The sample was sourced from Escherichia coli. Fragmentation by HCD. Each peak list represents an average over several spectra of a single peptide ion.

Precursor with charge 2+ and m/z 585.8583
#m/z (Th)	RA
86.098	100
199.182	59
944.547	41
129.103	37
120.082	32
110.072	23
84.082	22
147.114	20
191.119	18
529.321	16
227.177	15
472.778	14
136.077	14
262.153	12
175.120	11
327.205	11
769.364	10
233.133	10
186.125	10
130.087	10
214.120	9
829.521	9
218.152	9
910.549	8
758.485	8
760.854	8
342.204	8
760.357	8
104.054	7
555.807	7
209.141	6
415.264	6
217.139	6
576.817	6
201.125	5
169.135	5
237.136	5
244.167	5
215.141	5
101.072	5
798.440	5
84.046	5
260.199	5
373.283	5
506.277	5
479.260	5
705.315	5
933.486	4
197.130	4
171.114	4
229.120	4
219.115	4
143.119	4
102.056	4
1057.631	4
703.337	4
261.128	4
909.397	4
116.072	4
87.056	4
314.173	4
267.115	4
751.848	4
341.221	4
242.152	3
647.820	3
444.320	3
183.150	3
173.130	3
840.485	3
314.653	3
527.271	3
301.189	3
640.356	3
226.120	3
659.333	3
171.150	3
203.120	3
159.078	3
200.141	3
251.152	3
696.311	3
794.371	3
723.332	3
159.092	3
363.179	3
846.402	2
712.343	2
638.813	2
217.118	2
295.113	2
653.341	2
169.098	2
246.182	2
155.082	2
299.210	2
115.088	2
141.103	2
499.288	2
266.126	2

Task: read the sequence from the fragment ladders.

Neutral precursor mass: 1169.702 Da, from m/z 585.8583 at charge 2+.

y ions in order from the C-terminus, measured from water plus a proton (19.018):
y1 147.114: +128.096 = K
y2 218.152: +71.038 = A
y4 444.320: +226.168 = possibly L/I + L/I
y(n) 758.485: +314.165 = a gap that could be K + W
y(n) 829.521: +71.036 = A
y(n) 944.547: +115.026 = D
y(n) 1057.631: +113.084 = L/I
MH+ minus the last y ion: 113.08 = L/I

The b ions, taken from the N-terminus, build up from a proton (1.007):
b2 227.177: +226.170 = possibly L/I + L/I
b3 342.204: +115.027 = D
b(n) 840.485: +498.281 = a gap (residues unknown)
From the last b ion to the whole peptide (MH+ - H2O): 312.21 = possibly R + R

The complement of y 444.320 lies 113.09 from b 840.485: L/I
The complement of y 218.152 lies 113.08 from b 840.485: L/I

These steps get as far as LLDA[314.165]LLAK, leaving the gaps open. Mass does not tell L from I, so L stands for either.

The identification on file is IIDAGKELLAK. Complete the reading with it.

314.165 Da is GKE, whose residues add up to 314.159.
Peptide mass: 1169.702 Da (calculated).

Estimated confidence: 99%
Fragment assignments: {"y1": 147.11, "y2": 218.15, "y4": 444.32, "y7": 758.49, "y8": 829.52, "y8++": 415.26, "y9": 944.55, "y9++": 472.78, "y10": 1057.63, "y10++": 529.32, "b2": 227.18, "b3": 342.20, "b8": 840.49, "y1-H2O": 129.10, "y1-NH3": 130.09, "y2-H2O": 200.14, "y2-NH3": 201.13, "a2": 199.18, "int(GK)": 186.13, "int(ID)": 229.12, "immonium E-H2O": 84.05, "immonium K-NH3": 84.08, "immonium L/I": 86.10, "immonium E": 102.06}